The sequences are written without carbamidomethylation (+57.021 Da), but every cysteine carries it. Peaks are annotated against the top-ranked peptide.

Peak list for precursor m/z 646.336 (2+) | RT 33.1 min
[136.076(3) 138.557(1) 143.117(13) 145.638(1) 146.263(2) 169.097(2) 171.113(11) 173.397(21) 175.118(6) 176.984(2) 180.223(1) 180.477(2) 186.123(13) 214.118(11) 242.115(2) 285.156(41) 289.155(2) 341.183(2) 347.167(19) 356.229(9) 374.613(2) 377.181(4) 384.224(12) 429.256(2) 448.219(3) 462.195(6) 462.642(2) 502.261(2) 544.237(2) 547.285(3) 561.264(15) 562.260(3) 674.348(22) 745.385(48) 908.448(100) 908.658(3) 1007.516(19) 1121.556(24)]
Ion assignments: immonium Y at 136.08, a2 at 143.12, b2 at 171.11, y1 at 175.12, internal VN-CO at 186.12, internal VN at 214.12, b3 at 285.16, y3 at 347.17, a4 at 356.23, internal NVY at 377.18, b4 at 384.22, internal NVYA at 448.22, y4 at 462.20, y5-NH3 at 544.24, b5 at 547.29, y5 at 561.26, y6 at 674.35, y7 at 745.39, y8 at 908.45, y9 at 1007.52, y10 at 1121.56
Call: AVNVYAIVDGDR 99%
Modifications: none
Share of listed intensity explained: 88%
Bonds covered: 9 of 11
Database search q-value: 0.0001
Source protein: Hydroxyacylglutathione hydrolase (gloB2, A0A0D8FVA7)
Protein positions: 37-48
Observed mass: 1290.657 Da
Order not fixed by the main ion series: A1-V2, G10-D11

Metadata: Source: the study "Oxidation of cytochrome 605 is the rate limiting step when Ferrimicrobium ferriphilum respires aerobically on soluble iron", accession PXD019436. The sample analysed here came from Ferrimicrobium acidiphilum DSM 19497. Sample details: run type: fraction series; strain: DSM 19497; material: cells; fraction: basic reverse phase fraction 09. The protein sample was treated with trypsin for digestion. Note that the data were acquired on Orbitrap Fusion with HCD fragmentation.